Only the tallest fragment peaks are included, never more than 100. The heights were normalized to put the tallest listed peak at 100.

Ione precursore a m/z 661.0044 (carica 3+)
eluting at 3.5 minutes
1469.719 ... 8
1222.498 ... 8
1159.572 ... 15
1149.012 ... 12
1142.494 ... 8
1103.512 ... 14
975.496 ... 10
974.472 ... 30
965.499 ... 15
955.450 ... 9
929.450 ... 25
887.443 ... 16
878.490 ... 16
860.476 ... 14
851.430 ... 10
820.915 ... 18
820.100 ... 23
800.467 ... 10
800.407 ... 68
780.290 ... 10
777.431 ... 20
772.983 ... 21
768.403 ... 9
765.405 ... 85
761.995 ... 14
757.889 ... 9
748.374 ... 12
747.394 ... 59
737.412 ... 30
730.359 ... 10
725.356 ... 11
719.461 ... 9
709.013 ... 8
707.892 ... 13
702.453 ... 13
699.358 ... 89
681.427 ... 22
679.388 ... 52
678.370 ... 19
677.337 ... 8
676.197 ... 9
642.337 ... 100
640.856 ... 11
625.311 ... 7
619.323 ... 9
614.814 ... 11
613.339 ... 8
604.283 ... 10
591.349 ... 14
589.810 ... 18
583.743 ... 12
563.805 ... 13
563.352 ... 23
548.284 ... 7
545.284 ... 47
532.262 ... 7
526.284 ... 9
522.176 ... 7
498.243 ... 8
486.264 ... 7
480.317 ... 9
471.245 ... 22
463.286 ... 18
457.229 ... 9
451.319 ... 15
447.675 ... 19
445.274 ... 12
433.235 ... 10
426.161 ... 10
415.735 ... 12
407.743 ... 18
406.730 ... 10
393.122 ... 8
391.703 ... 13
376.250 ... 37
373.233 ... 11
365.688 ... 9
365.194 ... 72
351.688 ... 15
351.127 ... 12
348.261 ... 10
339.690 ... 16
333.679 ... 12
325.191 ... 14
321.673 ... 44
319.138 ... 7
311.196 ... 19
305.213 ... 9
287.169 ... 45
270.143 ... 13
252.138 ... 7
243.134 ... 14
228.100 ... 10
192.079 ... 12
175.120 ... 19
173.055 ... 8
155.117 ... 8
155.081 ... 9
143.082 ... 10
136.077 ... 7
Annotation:
mz,ion
175.12,y1
545.28,y4
642.34,y5
321.67,y5²⁺
699.36,y6
800.41,y7
887.44,y8
974.47,y9
1103.51,y10
376.25,b1
463.29,b2
678.37,b4
765.41,b5
878.49,b6
625.31,y5-NH3
391.70,y7-H2O²⁺
445.27,b2-H2O
747.39,b5-H2O
748.37,b5-NH3
860.48,b6-H2O
348.26,a1
563.35,a3
737.41,a5
155.08,int(GP)
243.13,int(LE)
305.21,whole tag
Match: [+304.2071]-ASQSSLESSTGPPC[+57.0215]IR
Estimated confidence: near certain
PTMs: a TMTpro tag on the N-terminus and carbamidomethylation on C14
Molecular formula: C75[13C]7H138N22[15N]2O30S
Calculated monoisotopic mass: 1979.9907 Da
Cleavages seen: 12 of 15
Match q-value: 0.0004

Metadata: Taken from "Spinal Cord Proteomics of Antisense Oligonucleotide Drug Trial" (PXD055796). Species of origin: Homo sapiens. Sample conditions: run type: fraction series; material: spinal cord tissue; extract: high-pH reversed-phase peptide fraction; fraction: 60. The proteins had been digested by trypsin. Fragmentation was carried out by HCD, with Orbitrap Astral as the instrument.